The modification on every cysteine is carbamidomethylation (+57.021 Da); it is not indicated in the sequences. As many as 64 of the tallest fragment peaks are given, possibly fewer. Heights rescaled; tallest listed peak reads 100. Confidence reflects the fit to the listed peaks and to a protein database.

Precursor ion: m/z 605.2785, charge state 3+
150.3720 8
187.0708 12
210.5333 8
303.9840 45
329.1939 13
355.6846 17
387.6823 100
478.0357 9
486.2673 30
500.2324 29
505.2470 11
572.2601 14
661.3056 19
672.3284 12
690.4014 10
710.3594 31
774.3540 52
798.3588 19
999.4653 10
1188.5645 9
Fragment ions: 486.2673: y4, 672.3284: y6 +GE, 572.2601: b5, 798.3588: b7 +PE, 500.2324: y10-NH3²⁺
What it could be: {"KAEQDPEAADSGEPQNK": "probable"}
PTMs: none
Calculated mass: 1812.8126 Da
Intensity explained: 23%

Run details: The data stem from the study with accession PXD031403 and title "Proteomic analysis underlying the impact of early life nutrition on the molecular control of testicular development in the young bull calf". The sample analysed here came from Bos taurus. Experimental condition: material: testes parenchyma. The digesting enzyme was trypsin. Instrument and fragmentation method: Q Exactive, HCD.